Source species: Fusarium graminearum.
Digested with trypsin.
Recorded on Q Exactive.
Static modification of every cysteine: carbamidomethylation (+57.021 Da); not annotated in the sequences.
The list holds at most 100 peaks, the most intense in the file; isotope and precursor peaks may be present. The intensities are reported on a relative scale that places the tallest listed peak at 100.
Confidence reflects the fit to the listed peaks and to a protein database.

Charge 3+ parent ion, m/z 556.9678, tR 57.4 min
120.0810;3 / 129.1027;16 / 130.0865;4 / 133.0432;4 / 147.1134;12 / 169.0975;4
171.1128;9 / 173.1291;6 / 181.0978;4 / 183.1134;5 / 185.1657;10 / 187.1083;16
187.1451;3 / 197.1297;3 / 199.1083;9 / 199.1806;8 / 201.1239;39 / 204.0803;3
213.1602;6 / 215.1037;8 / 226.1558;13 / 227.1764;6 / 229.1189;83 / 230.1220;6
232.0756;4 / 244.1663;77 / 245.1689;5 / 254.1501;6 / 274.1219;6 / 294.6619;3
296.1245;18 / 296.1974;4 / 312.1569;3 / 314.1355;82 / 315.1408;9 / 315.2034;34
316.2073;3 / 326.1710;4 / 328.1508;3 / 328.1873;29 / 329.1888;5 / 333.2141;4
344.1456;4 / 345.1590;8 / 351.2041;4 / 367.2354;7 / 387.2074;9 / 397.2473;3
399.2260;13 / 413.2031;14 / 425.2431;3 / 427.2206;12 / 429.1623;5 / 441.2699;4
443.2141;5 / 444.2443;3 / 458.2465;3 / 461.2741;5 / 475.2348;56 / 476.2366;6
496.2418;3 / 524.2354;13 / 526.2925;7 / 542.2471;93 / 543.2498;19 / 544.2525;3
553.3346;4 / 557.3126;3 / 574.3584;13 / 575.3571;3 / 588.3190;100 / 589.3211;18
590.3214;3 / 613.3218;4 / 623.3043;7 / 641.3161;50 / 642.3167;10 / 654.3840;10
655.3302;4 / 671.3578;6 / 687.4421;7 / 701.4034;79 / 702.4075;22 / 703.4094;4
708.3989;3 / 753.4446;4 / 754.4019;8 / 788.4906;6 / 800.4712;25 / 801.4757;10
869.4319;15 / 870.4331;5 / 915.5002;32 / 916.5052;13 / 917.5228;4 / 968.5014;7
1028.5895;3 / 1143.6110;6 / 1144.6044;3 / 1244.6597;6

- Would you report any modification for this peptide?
  None.

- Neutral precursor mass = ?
  1667.882 Da, which is the difference m/z − 1.00728 multiplied by 3.

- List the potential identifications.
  {"VEVPTDIDVILCAPK": "almost certain, 99%"}

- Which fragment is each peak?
  129.10	y1-H2O
130.09	y1-NH3
133.04	imm. C(cam)
147.11	y1
169.10	AP internal
171.11	PT-CO internal
181.10	PT-H2O internal
185.17	VI-CO internal
187.11	DV-CO internal
197.13	VP internal
199.11	PT internal
199.18	IL-CO internal
201.12	a2
204.08	CA-CO internal
213.16	VI internal
215.10	DV internal
226.16	y2-H2O
227.18	IL internal
229.12	b2
230.12	b2 iso1
232.08	CA internal
244.17	y2
245.17	y2 iso1
274.12	LC internal
294.66	y5++
296.12	PTD-H2O internal
314.14	PTD internal
315.14	PTD internal iso1
315.20	y3
316.21	y3 iso1
326.17	EVP internal
328.19	b3
329.19	b3 iso1
344.15	DID internal
345.16	LCA internal
351.20	y6++
387.21	ILC internal
397.25	a4
413.20	VPTD internal
425.24	b4
427.22	EVPT internal
441.27	IDVI internal
443.21	DIDV internal
458.25	ILCA internal
475.23	y4
476.24	y4 iso1
526.29	b5
542.25	PTDID internal
543.25	PTDID internal iso1
544.25	PTDID internal iso2
588.32	y5
589.32	y5 iso1
590.32	y5 iso2
613.32	a6
623.30	b6-H2O
641.32	b6
642.32	b6 iso1
671.36	y12++
701.40	y6
702.41	y6 iso1
703.41	y6 iso2
754.40	b7
800.47	y7
801.48	y7 iso1
869.43	b8
870.43	b8 iso1
915.50	y8
916.51	y8 iso1
968.50	b9
1028.59	y9
1143.61	y10
1144.60	y10 iso1
1244.66	y11
Likely co-fragmented peptide: SIKPLDVETIIQSVK (3+, m/z 557.33): y3 333.21, y4 461.27, y5 574.36, b6 654.38, y6 687.44, y7 788.49